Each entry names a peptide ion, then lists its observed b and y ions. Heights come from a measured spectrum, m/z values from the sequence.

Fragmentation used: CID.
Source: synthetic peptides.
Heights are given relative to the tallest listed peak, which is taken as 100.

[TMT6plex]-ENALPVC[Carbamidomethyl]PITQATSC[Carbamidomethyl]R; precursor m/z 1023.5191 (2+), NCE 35
[359.213]=6 <b_1>
[422.182]=1 <y_3>
[473.256]=17 <b_2>
[517.258]=3 <y_9^2>
[523.229]=1 <y_4>
[544.293]=36 <b_3>
[594.266]=2 <y_5>
[657.377]=50 <b_4>
[722.325]=2 <y_6>
[754.430]=3 <b_5>
[823.373]=6 <y_7>
[853.498]=8 <b_6>
[936.457]=1 <y_8>
[1013.529]=2 <b_7>
[1033.510]=11 <y_9>
[1193.540]=13 <y_10>
[1223.666]=3 <b_9>
[1292.609]=3 <y_11>
[1324.713]=1 <b_10>
[1389.661]=100 <y_12>
[1452.772]=1 <b_11>
[1502.745]=10 <y_13>
[1523.809]=1 <b_12>
[1573.782]=3 <y_14>
[1687.825]=4 <y_15>

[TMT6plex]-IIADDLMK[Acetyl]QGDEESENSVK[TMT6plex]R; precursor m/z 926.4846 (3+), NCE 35
[316.226]=3 <y_3^2>
[343.254]=21 <b_1>
[359.742]=6 <y_4^2>
[416.764]=22 <y_5^2>
[456.338]=19 <b_2>
[481.285]=2 <y_6^2>
[524.801]=33 <y_7^2>
[527.375]=12 <b_3>
[532.377]=4 <y_2>
[586.333]=4 <b_8^2>
[589.322]=19 <y_8^2>
[631.445]=4 <y_3>
[642.402]=49 <b_4>
[650.363]=1 <b_9^2>
[653.844]=100 <y_9^2>
[678.873]=3 <b_10^2>
[711.357]=4 <y_10^2>
[718.477]=7 <y_4>
[736.387]=2 <b_11^2>
[739.868]=14 <y_11^2>
[757.429]=73 <b_5>
[800.908]=4 <b_12^2>
[803.897]=8 <y_12^2>
[832.520]=14 <y_5>
[865.429]=4 <b_13^2>
[870.513]=33 <b_6>
[888.950]=34 <y_13^2>
[908.945]=11 <b_14^2>
[954.470]=19 <y_14^2>
[961.563]=8 <y_6>
[973.467]=5 <b_15^2>
[1001.554]=32 <b_7>
[1011.012]=97 <y_15^2>
[1030.488]=3 <b_16^2>
[1048.595]=19 <y_7>
[1068.526]=73 <y_16^2>
[1074.004]=4 <b_17^2>
[1123.538]=2 <b_18^2>
[1126.039]=9 <y_17^2>
[1161.558]=38 <y_18^2>
[1171.659]=22 <b_8>
[1177.637]=9 <y_8>
[1218.100]=64 <y_19^2>
[1299.718]=11 <b_9>
[1302.167]=23 <b_19^2>
[1306.680]=16 <y_9>
[1356.740]=4 <b_10>
[1421.707]=4 <y_10>
[1471.766]=22 <b_11>
[1478.728]=13 <y_11>
[1600.809]=2 <b_12>
[1606.787]=5 <y_12>
[1729.852]=4 <b_13>
[1776.893]=1 <y_13>
[1945.926]=2 <b_15>

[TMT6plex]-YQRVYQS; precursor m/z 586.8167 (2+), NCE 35
[234.108]=2 <y_2>
[326.674]=2 <y_5^2>
[388.734]=5 <b_4^2>
[390.704]=2 <y_6^2>
[393.234]=9 <b_1>
[397.172]=2 <y_3>
[470.266]=23 <b_5^2>
[496.240]=3 <y_4>
[521.292]=28 <b_2>
[534.295]=100 <b_6^2>
[652.341]=4 <y_5>
[677.393]=3 <b_3>
[776.462]=3 <b_4>
[780.400]=10 <y_6>
[939.525]=9 <b_5>

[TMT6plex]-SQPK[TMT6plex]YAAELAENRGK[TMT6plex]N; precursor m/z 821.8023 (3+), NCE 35
[317.202]=17 <b_1>
[352.224]=7 <y_4^2>
[409.246]=33 <y_5^2>
[445.261]=37 <b_2>
[450.289]=7 <b_4^2>
[473.767]=7 <y_6^2>
[509.286]=7 <y_7^2>
[531.821]=20 <b_5^2>
[547.340]=20 <y_3>
[565.828]=27 <y_8^2>
[567.340]=33 <b_6^2>
[602.858]=30 <b_7^2>
[630.349]=7 <y_9^2>
[665.867]=7 <y_10^2>
[667.379]=100 <b_8^2>
[701.386]=13 <y_11^2>
[703.441]=7 <y_4>
[723.922]=60 <b_9^2>
[759.440]=57 <b_10^2>
[782.918]=3 <y_12^2>
[823.961]=7 <b_11^2>
[880.983]=13 <b_12^2>
[899.571]=10 <b_4>
[946.527]=7 <y_6>
[959.033]=20 <b_13^2>
[961.547]=7 <y_13^2>
[987.544]=13 <b_14^2>
[1010.073]=83 <y_14^2>
[1017.564]=13 <y_7>
[1062.635]=13 <b_5>
[1074.102]=20 <y_15^2>
[1130.648]=13 <y_8>
[1133.672]=10 <b_6>
[1204.709]=7 <b_7>
[1330.728]=7 <y_10>
[1333.752]=37 <b_8>
[1446.836]=7 <b_9>
[1517.873]=3 <b_10>
[1646.915]=20 <b_11>

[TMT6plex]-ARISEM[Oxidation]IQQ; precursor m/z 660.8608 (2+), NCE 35
[467.255]=9 <b_6^2>
[523.797]=9 <b_7^2>
[587.826]=100 <b_8^2>
[786.467]=9 <b_5>
[1046.587]=18 <b_7>
[1174.645]=18 <b_8>

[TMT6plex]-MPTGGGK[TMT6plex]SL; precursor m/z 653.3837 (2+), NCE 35
[361.211]=44 <b_1>
[473.282]=10 <y_8^2>
[544.320]=9 <b_7^2>
[559.311]=4 <b_3>
[576.392]=2 <y_3>
[587.836]=10 <b_8^2>
[616.333]=2 <b_4>
[633.413]=2 <y_4>
[690.435]=3 <y_5>
[747.456]=8 <y_6>
[848.504]=4 <y_7>
[945.557]=100 <y_8>

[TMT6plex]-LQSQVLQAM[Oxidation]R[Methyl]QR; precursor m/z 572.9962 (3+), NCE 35
[175.119]=11 <y_1>
[237.151]=4 <y_3^2>
[303.178]=14 <y_2>
[310.668]=1 <y_4^2>
[343.254]=15 <b_1>
[346.187]=2 <y_5^2>
[410.216]=3 <y_6^2>
[471.313]=29 <b_2>
[473.294]=11 <y_3>
[516.293]=8 <y_8^2>
[558.345]=100 <b_3>
[580.322]=2 <y_9^2>
[620.330]=3 <y_4>
[623.838]=4 <y_10^2>
[686.403]=47 <b_4>
[687.867]=37 <y_11^2>
[691.367]=5 <y_5>
[707.906]=18 <b_10^2>
[771.935]=46 <b_11^2>
[785.472]=64 <b_5>
[819.425]=1 <y_6>
[898.556]=21 <b_6>
[932.509]=2 <y_7>
[1026.615]=3 <b_7>
[1097.652]=3 <b_8>

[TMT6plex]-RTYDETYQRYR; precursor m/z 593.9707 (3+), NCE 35
[175.119]=6 <y_1>
[244.163]=2 <b_2^2>
[247.645]=1 <y_3^2>
[311.675]=2 <y_4^2>
[325.695]=2 <b_3^2>
[338.182]=5 <y_2>
[383.208]=48 <b_4^2>
[386.271]=3 <b_1>
[393.206]=2 <y_5^2>
[443.730]=57 <y_6^2>
[447.730]=9 <b_5^2>
[487.319]=7 <b_2>
[494.283]=4 <y_3>
[498.253]=4 <b_6^2>
[508.251]=100 <y_7^2>
[565.765]=8 <y_8^2>
[579.785]=48 <b_7^2>
[622.342]=2 <y_4>
[643.814]=11 <b_8^2>
[647.297]=2 <y_9^2>
[650.382]=2 <b_3>
[697.820]=6 <y_10^2>
[721.865]=7 <b_9^2>
[765.409]=64 <b_4>
[785.405]=4 <y_5>
[803.397]=21 <b_10^2>
[886.453]=2 <y_6>
[894.452]=9 <b_5>
[995.500]=1 <b_6>
[1015.496]=6 <y_7>